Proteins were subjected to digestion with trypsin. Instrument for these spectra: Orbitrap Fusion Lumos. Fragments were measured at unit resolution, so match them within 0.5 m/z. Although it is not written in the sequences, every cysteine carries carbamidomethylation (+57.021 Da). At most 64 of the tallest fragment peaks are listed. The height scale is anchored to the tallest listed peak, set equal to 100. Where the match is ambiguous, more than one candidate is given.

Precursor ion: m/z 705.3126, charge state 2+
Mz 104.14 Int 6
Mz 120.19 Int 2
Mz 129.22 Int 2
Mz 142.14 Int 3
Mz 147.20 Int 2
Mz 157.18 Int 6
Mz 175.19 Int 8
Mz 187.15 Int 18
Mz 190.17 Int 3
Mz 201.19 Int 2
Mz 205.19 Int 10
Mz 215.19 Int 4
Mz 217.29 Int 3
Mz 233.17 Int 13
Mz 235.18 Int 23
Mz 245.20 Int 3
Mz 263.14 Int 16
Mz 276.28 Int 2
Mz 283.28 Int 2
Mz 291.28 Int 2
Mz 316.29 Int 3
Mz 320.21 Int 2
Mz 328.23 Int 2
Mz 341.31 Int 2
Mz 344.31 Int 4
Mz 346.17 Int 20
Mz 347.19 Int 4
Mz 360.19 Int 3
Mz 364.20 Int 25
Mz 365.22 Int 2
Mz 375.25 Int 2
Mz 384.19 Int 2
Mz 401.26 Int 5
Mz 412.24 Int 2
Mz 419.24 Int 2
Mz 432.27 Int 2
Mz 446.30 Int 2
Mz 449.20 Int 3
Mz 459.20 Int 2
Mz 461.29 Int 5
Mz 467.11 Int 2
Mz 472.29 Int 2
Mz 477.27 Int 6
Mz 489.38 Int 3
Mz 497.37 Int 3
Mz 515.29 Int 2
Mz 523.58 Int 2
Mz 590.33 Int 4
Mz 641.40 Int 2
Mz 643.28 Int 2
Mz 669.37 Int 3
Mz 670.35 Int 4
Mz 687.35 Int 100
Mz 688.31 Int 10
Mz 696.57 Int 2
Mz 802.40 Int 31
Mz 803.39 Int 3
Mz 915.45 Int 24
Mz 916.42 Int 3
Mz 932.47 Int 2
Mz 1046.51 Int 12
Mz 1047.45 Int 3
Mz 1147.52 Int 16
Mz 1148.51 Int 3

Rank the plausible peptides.
1. MMTMLDPTNAER, 0.99

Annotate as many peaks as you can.
175.19: y1+ +R; 375.25: y3+ +AE; 489.38: y4+ +N; 687.35: y6+ +PT; 344.31: y6++; 802.40: y7+ +D; 915.45: y8+ +L; 1046.51: y9+ +M; 1147.52: y10+ +T; 263.14: b2+ +MM; 364.20: b3+ +T; 157.18: y1-H2O+; 472.29: y4-NH3+; 669.37: y6-H2O+; 670.35: y6-NH3+; 245.20: b2-H2O+; 346.17: b3-H2O+; 477.27: b4-H2O+; 235.18: a2+; 365.22: b3+ 13C; 688.31: y6+ 13C; 803.39: y7+ 13C; 916.42: y8+ 13C; 1047.45: y9+ 13C; 1148.51: y10+ 13C

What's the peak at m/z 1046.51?
m/z 1046.51 = y9+; the last 9 residues (MLDPTNAER), charge 1+.

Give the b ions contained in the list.
b2 and b3.

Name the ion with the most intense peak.
The ion y6+ accounts for m/z 687.35: the last 6 residues (PTNAER), charge 1+.

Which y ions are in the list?
y1, y3, y4, y6, y7, y8, y9 and y10.